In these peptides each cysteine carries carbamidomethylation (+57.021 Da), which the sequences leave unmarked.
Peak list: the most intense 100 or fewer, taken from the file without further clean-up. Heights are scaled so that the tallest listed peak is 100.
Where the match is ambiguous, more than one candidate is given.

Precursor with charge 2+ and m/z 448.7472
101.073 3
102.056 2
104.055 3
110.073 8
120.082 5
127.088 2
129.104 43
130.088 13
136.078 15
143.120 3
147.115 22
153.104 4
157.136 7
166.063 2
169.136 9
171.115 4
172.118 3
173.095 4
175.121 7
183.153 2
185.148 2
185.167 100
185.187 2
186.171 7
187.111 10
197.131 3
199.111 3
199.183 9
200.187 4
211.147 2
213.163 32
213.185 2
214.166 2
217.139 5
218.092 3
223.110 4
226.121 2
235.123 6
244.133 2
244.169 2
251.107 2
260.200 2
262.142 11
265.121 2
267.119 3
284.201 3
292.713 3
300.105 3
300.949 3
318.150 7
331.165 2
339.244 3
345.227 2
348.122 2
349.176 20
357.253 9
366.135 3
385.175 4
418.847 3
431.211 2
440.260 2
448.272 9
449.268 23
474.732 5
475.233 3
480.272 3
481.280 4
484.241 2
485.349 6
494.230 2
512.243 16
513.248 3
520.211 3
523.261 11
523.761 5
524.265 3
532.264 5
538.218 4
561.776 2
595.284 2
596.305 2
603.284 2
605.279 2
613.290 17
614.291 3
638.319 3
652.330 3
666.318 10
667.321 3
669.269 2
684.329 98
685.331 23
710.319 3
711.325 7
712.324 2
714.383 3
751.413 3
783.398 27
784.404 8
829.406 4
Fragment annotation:
y1 +K	147.115
y2 +D	262.142
y3 +S	349.176
y4 +Y	512.243
y5 +T	613.290
y6 +A	684.329
y7 +V	783.398
b2 +IV	213.163
b3 +A	284.201
y1-H2O	129.104
y1-NH3	130.088
y2-H2O	244.133
y3-H2O	331.165
y4-H2O	494.230
y5-H2O	595.284
y6-H2O	666.318
a2	185.167
internal VA-CO	143.120
internal VA	171.115
internal AT	173.095
internal YS-CO	223.110
internal YS	251.107
internal TY	265.121
internal YSD-H2O	348.122
internal YSD	366.135
imm. Y	136.078
a2+i	186.171
b2+i	214.166
y4+i	513.248
y5+i	614.291
y6-H2O+i	667.321
y6+i	685.331
y7+i	784.404
Peptide: IVATYSDK [confident, 99%]
Monoisotopic mass: 895.4651 Da
Precursor error: +16.4 ppm
Cleavages seen: 7 of 7
Organism: Carnobacterium maltaromaticum
Measured neutral mass: 895.480 Da
Stretches of unproven order: none

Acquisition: Recorded for this sample: material: bacterial cells; medium: meat simulation medium; time: exponential growth phase. The digest was prepared with trypsin. MS instrument: Q Exactive HF-X | fragmentation: HCD.